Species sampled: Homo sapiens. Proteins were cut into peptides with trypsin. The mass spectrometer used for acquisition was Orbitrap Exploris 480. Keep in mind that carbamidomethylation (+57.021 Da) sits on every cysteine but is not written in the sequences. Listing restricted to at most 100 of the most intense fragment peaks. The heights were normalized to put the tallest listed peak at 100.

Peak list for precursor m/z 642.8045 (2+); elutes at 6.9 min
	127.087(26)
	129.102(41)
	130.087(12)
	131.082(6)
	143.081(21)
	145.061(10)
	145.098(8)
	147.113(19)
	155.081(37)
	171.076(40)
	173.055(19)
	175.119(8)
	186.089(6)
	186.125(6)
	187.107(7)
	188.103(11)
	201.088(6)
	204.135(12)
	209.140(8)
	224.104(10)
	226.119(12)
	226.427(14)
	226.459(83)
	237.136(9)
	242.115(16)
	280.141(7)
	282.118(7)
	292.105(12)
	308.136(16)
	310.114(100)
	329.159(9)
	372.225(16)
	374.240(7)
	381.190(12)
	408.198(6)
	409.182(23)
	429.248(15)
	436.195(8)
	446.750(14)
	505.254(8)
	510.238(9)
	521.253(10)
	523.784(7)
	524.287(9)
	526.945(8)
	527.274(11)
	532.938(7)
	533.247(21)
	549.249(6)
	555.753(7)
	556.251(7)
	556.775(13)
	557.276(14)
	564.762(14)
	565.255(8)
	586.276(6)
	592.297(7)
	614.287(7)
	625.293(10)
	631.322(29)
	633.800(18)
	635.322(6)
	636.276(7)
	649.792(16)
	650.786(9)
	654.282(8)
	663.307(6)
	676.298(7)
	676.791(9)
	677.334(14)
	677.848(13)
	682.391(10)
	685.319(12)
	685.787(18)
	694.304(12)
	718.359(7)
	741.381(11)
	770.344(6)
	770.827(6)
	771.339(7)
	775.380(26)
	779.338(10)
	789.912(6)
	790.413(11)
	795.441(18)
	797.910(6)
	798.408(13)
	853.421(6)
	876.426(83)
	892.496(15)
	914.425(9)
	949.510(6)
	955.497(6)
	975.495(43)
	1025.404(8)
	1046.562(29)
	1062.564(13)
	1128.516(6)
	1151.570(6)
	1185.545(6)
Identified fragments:
m/z 147.113: y1
m/z 374.240: y4
m/z 631.322: y6
m/z 718.359: y7
m/z 775.380: y8
m/z 876.426: y9
m/z 975.495: y10
m/z 556.775: y11++
m/z 173.055: b2
m/z 310.114: b3
m/z 409.182: b4
m/z 510.238: b5
m/z 654.282: b7
m/z 1025.404: b11
m/z 129.102: y1-H2O
m/z 130.087: y1-NH3
m/z 614.287: y6-NH3
m/z 1151.570: y12-H2O
m/z 292.105: b3-H2O
m/z 549.249: b6-H2O
m/z 636.276: b7-H2O
m/z 145.061: a2
m/z 282.118: a3
m/z 381.190: a4
m/z 633.800: precursor-H2O++
m/z 224.104: int. GSP-H2O
m/z 242.115: int. GSP
m/z 557.276: y11++ M+1
Sequences that fit:
- DGHVTGSPCGGIK (99%)
Modified residues: only the fixed ones | Precursor mass error: +1.3 ppm | Bond coverage: 9 of 12 | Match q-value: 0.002 | Species: Homo sapiens | Measured neutral mass: 1283.594 Da